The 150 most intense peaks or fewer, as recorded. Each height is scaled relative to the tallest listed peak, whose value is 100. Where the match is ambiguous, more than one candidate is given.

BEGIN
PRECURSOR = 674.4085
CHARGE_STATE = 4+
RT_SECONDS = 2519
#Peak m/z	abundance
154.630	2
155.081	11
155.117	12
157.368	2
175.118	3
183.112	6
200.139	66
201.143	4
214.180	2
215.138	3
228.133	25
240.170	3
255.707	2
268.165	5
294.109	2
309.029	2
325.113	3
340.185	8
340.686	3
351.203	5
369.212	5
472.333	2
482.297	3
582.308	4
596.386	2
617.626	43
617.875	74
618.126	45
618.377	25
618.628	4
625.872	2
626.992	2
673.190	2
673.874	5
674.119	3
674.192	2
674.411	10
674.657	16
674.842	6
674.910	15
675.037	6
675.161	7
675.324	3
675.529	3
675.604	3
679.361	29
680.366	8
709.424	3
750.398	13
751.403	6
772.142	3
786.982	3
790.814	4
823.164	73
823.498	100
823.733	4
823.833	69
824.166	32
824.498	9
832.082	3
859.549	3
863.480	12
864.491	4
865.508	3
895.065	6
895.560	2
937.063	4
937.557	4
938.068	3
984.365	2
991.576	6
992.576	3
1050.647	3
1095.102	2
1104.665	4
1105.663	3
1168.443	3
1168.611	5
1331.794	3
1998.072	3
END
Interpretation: NIPGITLLNVSKLNILKLAPGGHVGR [almost certain]
Modified residues: none | Formula: C122H212N36O32 | Calculated mass: 2693.6068 Da | Precursor error: -0.7 ppm | Bonds covered: 14 of 25 | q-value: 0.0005 | Precursor neutral mass: 2693.605 Da | Order not fixed by the main ion series: N1-I2, G4-L7, N9-S11, N14-I15, G21-G25
Peak identities: 175.12 y1, 582.31 y6, 679.36 y7, 340.19 y7^2, 750.40 y8, 863.48 y9, 991.58 y10, 1104.67 y11, 1331.79 y13, 482.30 y14^3, 786.98 y15^2, 937.06 y18^2, 790.81 y23^3, 823.16 y24^3, 617.63 y24^4, 228.13 b2, 709.42 b7, 625.87 b12^2, 200.14 a2, 674.41 precursor^4, 155.08 int PG, 215.14 int IT, 268.17 int IPG, 369.21 int PGIT, 201.14 a2 M+1, 340.69 y7^2 M+1, 617.88 y24^4 M+1, 618.13 y24^4 M+2, 618.38 y24^4 M+3, 674.66 precursor^4 M+1, 674.91 precursor^4 M+2, 675.16 precursor^4 M+3, 680.37 y7 M+1, 751.40 y8 M+1, 823.50 y24^3 M+1, 823.83 y24^3 M+2, 824.17 y24^3 M+3, 864.49 y9 M+1, 937.56 y18^2 M+1, 992.58 y10 M+1, 1105.66 y11 M+1

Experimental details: Protease: trypsin. Ion dissociation was performed by HCD.